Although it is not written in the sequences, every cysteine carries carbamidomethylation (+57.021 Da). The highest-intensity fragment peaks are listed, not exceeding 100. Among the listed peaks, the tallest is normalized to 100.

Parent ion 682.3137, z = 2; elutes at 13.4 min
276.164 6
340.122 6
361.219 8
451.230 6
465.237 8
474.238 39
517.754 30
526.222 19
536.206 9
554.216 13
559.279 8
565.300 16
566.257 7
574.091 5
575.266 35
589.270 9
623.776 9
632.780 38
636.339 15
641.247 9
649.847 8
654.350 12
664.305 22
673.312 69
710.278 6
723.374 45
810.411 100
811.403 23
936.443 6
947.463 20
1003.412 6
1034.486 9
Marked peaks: 361.219 = y3; 565.300 = y5; 636.339 = y6; 723.374 = y7; 810.411 = y8; 947.463 = y9; 474.238 = y9²⁺; 1034.486 = y10; 517.754 = y10²⁺; 575.266 = y11²⁺; 632.780 = y12²⁺; 554.216 = b5; 641.247 = b6; 1003.412 = b10; 465.237 = y9-H2O²⁺; 566.257 = y11-H2O²⁺; 623.776 = y12-H2O²⁺; 536.206 = b5-H2O; 710.278 = b7-H2O; 526.222 = a5; 673.312 = precursor-H2O²⁺; 340.122 = int. DSH
Ranked matches: {"VDDSHSSAGFSVR": "99%"}
Chemical formula: C56H86N18O22
Intensity explained: 83%
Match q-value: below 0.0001
From protein: YceI-like family protein (MXAN_5877, Q1D009)
Protein's organism: Myxococcus xanthus
Observed mass: 1362.613 Da

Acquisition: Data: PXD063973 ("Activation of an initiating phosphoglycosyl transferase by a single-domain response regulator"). The sample was taken from Myxococcus xanthus DK 1622. Experimental condition: strain: DK1622 background; material: cells. Proteins were cut into peptides with trypsin. Mass spectrometer: Orbitrap Exploris 480. Fragmentation method: HCD.